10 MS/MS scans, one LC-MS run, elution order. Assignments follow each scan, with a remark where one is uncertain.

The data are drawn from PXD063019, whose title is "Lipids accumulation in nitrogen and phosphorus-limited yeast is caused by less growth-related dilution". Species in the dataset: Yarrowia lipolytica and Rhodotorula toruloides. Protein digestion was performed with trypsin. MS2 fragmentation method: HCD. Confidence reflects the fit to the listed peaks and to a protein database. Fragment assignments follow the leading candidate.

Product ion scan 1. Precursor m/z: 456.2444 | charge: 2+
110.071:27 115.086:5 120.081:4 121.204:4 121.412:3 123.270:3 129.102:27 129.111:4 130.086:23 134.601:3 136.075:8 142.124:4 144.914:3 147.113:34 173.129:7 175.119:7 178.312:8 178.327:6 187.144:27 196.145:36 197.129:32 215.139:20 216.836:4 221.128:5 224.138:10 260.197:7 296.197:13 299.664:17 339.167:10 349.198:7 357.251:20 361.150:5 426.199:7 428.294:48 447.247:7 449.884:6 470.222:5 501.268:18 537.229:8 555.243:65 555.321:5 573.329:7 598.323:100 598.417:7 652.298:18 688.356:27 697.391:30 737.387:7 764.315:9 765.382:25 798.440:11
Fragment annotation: nothing assigned
Putative peptide: unidentified

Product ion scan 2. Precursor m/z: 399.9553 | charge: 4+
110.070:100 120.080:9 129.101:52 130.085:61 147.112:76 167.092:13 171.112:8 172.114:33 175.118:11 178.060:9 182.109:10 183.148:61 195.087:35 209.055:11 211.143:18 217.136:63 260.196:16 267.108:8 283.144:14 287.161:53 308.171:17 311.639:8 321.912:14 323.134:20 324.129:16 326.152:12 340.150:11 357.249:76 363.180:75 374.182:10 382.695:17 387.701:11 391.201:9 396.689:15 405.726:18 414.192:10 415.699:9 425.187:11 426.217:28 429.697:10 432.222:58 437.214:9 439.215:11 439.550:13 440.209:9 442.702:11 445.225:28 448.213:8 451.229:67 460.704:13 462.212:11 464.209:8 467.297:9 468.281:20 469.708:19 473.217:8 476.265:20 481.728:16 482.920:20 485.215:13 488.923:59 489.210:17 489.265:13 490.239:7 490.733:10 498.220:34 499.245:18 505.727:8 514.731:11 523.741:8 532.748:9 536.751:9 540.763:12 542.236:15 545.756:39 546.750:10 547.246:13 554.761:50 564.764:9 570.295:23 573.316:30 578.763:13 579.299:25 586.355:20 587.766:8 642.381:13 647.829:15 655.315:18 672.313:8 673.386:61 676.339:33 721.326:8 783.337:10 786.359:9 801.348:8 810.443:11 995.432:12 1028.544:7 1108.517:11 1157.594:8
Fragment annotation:
147.112 → y1
260.196 → y2
357.249 → y3
586.355 → y5
673.386 → y6
810.443 → y7
405.726 → y7 2+
1028.544 → y9
1157.594 → y10
579.299 → y10 2+
647.829 → y11 2+
432.222 → y11 3+
676.339 → y12 2+
451.229 → y12 3+
488.923 → y13 3+
439.215 → b4
786.359 → b7
462.212 → b8 2+
505.727 → b9 2+
129.101 → y1-H2O
130.085 → y1-NH3
467.297 → y4-H2O
468.281 → y4-NH3
570.295 → y10-H2O 2+
547.246 → b10-H2O 2+
217.136 → a2
167.092 → internal GH-CO
171.112 → internal LG
183.148 → internal PI-CO
195.087 → internal GH
211.143 → internal PI
267.108 → internal HE
308.171 → internal LGH
324.129 → internal GHE
437.214 → internal LGHE
485.215 → internal HEFA
110.070 → Imm-H
120.080 → Imm-F
Putative peptide: MLGHEFAHSTQPIK picked at isotope +1
Reliability: confident
Other contenders: -

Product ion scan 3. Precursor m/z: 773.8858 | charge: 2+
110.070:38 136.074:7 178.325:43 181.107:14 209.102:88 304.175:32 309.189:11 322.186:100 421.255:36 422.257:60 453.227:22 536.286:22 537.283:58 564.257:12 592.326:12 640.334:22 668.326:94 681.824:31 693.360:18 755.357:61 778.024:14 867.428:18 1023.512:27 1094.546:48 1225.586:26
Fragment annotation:
693.360 → y6
867.428 → y8
1023.512 → y10
1094.546 → y11
1225.586 → y12
681.824 → y13 2+
322.186 → b3
453.227 → b4
304.175 → b3-H2O
110.070 → Imm-H
136.074 → Imm-Y
Putative peptide: ALHMAGVSSPSAYQK
Reliability: probable
Other contenders: -

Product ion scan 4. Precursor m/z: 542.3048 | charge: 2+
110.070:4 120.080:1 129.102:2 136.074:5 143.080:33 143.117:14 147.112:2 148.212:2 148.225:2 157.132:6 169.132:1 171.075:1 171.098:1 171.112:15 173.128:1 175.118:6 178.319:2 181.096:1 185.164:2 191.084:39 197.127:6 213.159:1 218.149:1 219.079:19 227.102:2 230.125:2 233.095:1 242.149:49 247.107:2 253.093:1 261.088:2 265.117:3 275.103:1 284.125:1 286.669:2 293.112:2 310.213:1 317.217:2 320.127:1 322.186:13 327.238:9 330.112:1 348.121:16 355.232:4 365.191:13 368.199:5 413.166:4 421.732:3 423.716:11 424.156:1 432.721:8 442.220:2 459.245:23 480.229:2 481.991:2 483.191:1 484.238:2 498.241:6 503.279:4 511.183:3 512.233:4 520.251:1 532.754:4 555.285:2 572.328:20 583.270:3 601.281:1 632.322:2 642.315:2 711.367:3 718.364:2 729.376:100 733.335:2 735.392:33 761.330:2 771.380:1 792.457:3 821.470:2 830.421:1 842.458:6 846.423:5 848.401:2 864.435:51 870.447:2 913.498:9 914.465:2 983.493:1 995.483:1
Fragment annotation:
147.112 → y1
218.149 → y2
317.217 → y3
503.279 → y5
632.322 → y6
729.376 → y7
365.191 → y7 2+
842.458 → y8
421.732 → y8 2+
913.498 → y9
171.112 → b2
242.149 → b3
355.232 → b4
129.102 → y1-H2O
711.367 → y7-H2O
143.117 → a2
327.238 → a4
284.125 → internal PEG
413.166 → internal PEGE
512.233 → internal PEGEV
583.270 → internal PEGEVA
Putative peptide: GLAIPEGEVAK
Reliability: confident
Other contenders: -

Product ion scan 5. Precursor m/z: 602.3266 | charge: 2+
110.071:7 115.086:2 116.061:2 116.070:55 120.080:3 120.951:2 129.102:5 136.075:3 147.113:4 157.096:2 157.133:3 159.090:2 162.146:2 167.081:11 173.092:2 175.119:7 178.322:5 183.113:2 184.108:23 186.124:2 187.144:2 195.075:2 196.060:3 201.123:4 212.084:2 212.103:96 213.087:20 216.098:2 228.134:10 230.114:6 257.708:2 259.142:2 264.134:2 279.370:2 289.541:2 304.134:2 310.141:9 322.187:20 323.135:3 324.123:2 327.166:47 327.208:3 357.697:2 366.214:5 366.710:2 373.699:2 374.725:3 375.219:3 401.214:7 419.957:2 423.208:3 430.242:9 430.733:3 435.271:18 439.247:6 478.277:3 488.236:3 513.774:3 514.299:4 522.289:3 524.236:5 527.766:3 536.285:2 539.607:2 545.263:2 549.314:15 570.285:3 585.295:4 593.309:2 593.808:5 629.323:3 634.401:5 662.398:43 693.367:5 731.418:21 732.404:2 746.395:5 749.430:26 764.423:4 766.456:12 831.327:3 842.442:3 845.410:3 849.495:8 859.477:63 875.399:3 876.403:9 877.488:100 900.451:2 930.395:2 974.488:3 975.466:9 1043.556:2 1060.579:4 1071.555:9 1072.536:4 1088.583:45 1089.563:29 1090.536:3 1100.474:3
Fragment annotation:
116.070 → y1
230.114 → y2
327.166 → y3
322.187 → b3
435.271 → b4
549.314 → b5
662.398 → b6
749.430 → b7
375.219 → b7 2+
877.488 → b8
439.247 → b8 2+
1088.583 → b10
212.103 → y2-H2O
213.087 → y2-NH3
310.141 → y3-NH3
731.418 → b7-H2O
732.404 → b7-NH3
366.214 → b7-H2O 2+
366.710 → b7-NH3 2+
859.477 → b8-H2O
430.242 → b8-H2O 2+
430.733 → b8-NH3 2+
1071.555 → b10-NH3
536.285 → b10-NH3 2+
157.133 → a2
634.401 → a6
849.495 → a8
593.808 → p-NH3 2+
183.113 → internal LS-H2O
201.123 → internal LS
216.098 → internal SQ
228.134 → internal IN
478.277 → internal IHIN
110.071 → Imm-H
Putative peptide: AIHINLSQPNP
Reliability: confident
Other contenders: -

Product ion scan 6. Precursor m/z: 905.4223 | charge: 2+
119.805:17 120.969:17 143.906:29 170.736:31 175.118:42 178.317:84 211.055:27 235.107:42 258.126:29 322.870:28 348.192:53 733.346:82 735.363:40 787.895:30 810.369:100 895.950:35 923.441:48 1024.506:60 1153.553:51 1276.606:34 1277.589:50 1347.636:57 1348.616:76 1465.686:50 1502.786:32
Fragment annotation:
175.118 → y1
810.369 → y8
923.441 → y9
1024.506 → y10
1153.553 → y11
1465.686 → y14
733.346 → y14 2+
258.126 → b2
Putative peptide: AWSPTNETIFASASGDR
Reliability: probable
Other contenders: -

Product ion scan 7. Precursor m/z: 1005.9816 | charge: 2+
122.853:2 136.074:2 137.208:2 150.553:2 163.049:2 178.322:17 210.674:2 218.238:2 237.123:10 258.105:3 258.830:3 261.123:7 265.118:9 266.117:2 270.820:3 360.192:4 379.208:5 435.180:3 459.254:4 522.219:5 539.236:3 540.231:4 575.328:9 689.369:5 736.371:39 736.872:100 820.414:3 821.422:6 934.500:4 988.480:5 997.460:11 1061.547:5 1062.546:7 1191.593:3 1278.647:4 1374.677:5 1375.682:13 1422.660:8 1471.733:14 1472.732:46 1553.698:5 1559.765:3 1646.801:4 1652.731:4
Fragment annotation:
379.208 → y3
575.328 → y5
689.369 → y6
820.414 → y7
1061.547 → y9
1374.677 → y12
1471.733 → y13
736.371 → y13 2+
265.118 → b2
540.231 → b5
522.219 → b5-H2O
237.123 → a2
997.460 → p-NH3 2+
136.074 → Imm-Y
Putative peptide: TYTSSPPSEQIMNPVGFR
Reliability: probable
Other contenders: -

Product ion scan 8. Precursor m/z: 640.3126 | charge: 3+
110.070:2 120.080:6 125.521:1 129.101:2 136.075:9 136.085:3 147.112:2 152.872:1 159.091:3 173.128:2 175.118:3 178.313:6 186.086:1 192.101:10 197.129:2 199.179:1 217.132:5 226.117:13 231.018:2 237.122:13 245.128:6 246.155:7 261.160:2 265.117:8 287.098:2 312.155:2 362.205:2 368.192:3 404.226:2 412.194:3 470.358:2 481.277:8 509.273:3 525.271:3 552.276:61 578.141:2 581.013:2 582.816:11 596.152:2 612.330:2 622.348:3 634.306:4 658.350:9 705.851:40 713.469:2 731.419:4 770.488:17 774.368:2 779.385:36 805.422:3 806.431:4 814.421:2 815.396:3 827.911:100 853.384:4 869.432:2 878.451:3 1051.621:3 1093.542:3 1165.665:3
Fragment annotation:
175.118 → y1
246.155 → y2
731.419 → y6
582.816 → y9 2+
705.851 → y11 2+
779.385 → y12 2+
827.911 → y13 2+
552.276 → y13 3+
265.117 → b2
869.432 → y14-H2O 2+
237.122 → a2
634.306 → p-H2O 3+
217.132 → internal PF-CO
226.117 → internal PQ
245.128 → internal PF
261.160 → internal LF
120.080 → Imm-F
136.075 → Imm-Y
Putative peptide: YTPFMN[+0.9840]NYRPQLFAR
Reliability: probable
Other contenders: -

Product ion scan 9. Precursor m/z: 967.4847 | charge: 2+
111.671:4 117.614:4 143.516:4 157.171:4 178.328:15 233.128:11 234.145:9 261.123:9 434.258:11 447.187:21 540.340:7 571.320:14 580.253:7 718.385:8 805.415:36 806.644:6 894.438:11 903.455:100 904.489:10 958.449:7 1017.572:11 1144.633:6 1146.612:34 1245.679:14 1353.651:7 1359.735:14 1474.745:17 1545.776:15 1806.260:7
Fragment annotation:
234.145 → y2
434.258 → y4
571.320 → y5
718.385 → y6
805.415 → y7
904.489 → y8
1017.572 → y9
1146.612 → y10
1245.679 → y11
1359.735 → y12
1474.745 → y13
1545.776 → y14
903.455 → y16 2+
894.438 → b17 2+
233.128 → internal PY-CO
261.123 → internal PY
447.187 → internal PYAD
Putative peptide: GAPYADNVELVSFHSISK
Reliability: confident
Other contenders: -

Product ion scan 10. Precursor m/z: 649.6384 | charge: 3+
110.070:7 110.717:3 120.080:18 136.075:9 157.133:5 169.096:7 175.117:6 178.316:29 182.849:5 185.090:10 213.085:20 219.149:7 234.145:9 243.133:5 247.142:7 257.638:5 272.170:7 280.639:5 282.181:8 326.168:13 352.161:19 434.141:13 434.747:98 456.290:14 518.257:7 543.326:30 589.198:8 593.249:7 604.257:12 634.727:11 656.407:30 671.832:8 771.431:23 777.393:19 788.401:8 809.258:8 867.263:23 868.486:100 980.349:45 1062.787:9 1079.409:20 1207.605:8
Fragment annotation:
175.117 → y1
272.170 → y2
456.290 → y4
543.326 → y5
656.407 → y6
771.431 → y7
868.486 → y8
434.747 → y8 2+
185.090 → b2
867.263 → b8
980.349 → b9
1079.409 → b10
213.085 → internal PD
282.181 → internal ALP
326.168 → internal PDL
Putative peptide: PSDLSQDALVPDLSALPR + an iron(III) ion in place of three protons (+52.911 Da) (site open)
Reliability: probable
Other contenders: -